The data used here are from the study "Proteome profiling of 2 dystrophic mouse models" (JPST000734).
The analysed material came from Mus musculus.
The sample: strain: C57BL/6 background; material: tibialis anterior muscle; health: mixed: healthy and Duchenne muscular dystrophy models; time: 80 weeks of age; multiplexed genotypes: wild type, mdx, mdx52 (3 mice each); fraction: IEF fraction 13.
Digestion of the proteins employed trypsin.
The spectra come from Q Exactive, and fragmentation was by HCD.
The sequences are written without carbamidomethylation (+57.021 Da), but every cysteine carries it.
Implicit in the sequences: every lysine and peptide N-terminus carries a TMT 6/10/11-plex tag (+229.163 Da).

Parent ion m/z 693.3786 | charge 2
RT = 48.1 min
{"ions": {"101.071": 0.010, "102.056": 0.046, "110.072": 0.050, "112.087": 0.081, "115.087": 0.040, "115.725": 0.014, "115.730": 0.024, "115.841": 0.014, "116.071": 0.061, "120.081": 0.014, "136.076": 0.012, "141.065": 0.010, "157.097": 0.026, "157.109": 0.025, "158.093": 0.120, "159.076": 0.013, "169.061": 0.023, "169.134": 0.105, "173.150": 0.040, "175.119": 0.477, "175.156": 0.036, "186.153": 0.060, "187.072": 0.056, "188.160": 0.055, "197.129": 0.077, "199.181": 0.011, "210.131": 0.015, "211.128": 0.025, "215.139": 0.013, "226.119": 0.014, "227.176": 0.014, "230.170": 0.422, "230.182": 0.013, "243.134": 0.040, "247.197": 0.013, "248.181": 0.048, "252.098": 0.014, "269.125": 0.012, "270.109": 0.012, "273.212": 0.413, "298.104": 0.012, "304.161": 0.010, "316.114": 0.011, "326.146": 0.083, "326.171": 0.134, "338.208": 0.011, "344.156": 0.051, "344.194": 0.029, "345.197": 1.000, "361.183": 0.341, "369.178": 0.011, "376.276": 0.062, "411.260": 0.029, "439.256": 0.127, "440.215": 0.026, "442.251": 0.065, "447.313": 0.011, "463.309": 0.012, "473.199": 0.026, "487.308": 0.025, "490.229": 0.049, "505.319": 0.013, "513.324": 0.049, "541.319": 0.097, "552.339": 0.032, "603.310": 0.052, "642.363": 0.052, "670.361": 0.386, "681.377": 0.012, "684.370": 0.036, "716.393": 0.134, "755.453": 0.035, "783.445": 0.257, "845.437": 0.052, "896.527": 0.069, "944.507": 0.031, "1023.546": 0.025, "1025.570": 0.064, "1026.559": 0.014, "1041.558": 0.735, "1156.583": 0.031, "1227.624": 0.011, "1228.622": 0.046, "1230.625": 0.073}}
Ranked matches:
- DPVELIEGER (confidence 99%)
Modifications: only the fixed ones; Theoretical neutral mass: 1384.7401 Da; Cleavages seen: 9 of 9; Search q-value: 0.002; Organism: Mus musculus; Neutral mass: 1384.743 Da; Peptide ends: one end was not made by the enzyme
Fragment ions: imm(E) = 102.056, imm(R-NH3) = 112.087, y1-H2O = 157.109, y1-NH3 = 158.093, internal EG-CO = 159.076, internal EG-H2O = 169.061, internal PV-CO = 169.134, y1 = 175.119, internal EG = 187.072, internal PV = 197.129, internal LI-CO = 199.181, internal EL-CO = 215.139, internal LI = 227.176, cleaved tag = 230.170, internal EL = 243.134, internal EGE-H2O = 298.104, y2 = 304.161, internal EGE = 316.114, internal PVE = 326.171, y3-NH3 = 344.156, b1 = 345.197, y3 = 361.183, internal PVEL = 439.256, b2 = 442.251, y4-NH3 = 473.199, y4 = 490.229, a3 = 513.324, b3 = 541.319, internal PVELI = 552.339, y5 = 603.310, a4 = 642.363, b4 = 670.361, p-H2O(2+) = 684.370, y6 = 716.393, a5 = 755.453, b5 = 783.445, y7 = 845.437, b6 = 896.527, y8 = 944.507, y9-H2O = 1023.546, b7 = 1025.570, y9 = 1041.558